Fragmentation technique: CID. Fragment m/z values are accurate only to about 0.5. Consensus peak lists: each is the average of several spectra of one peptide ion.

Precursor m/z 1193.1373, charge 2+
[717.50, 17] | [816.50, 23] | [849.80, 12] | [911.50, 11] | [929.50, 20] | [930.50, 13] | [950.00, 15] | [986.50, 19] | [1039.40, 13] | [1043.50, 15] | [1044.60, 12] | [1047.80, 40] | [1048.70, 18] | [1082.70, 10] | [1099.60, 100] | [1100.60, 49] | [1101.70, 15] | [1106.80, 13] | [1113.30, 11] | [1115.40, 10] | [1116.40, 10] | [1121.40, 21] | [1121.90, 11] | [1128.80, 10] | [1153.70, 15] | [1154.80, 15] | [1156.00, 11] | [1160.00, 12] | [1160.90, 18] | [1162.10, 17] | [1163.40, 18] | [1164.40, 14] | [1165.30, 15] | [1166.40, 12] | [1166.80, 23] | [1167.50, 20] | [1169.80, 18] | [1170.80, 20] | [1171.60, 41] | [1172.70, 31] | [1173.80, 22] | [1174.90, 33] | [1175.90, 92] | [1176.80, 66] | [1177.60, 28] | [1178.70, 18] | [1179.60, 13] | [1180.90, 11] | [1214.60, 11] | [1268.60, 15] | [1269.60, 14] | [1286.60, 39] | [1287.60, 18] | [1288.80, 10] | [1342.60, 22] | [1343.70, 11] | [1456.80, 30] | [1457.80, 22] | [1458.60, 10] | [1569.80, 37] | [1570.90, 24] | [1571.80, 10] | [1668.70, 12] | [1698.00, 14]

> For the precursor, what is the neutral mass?
It is 2384.260 Da, since (m/z − 1.00728) × 2 gives that value.

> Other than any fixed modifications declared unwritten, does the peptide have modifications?
None.

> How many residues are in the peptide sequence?
The peptide is 22 residues long.

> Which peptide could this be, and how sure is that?
GSFPVAEKINKDLGIVFSHGNR
Est. probability: 99%

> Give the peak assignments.
816.50 y7 or b8 | 911.50 b9-H2O or y8-H2O | 929.50 y8 or b9 | 986.50 y9 | 1043.50 b10 | 1044.60 b10 M+1 | 1047.80 y19++ | 1099.60 y10 | 1100.60 y10 M+1 | 1153.70 b11-H2O | 1171.60 b11 | 1172.70 b11 M+1 | 1214.60 y11 | 1268.60 b12-H2O | 1286.60 b12 | 1287.60 b12 M+1 | 1342.60 y12 | 1343.70 y12 M+1 | 1456.80 y13 or b14 | 1569.80 y14 | 1570.90 y14 M+1 | 1698.00 y15

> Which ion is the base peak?
m/z 1099.60 represents y10, namely the last 10 residues (LGIVFSHGNR), charge 1+.

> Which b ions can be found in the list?
b10, b11 and b12.

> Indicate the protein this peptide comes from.
Cytochrome P450 2C6 (Cyp2c6, P05178), residues 98 to 119.

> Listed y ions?
y9, y10, y11, y12, y14, y15 and y19.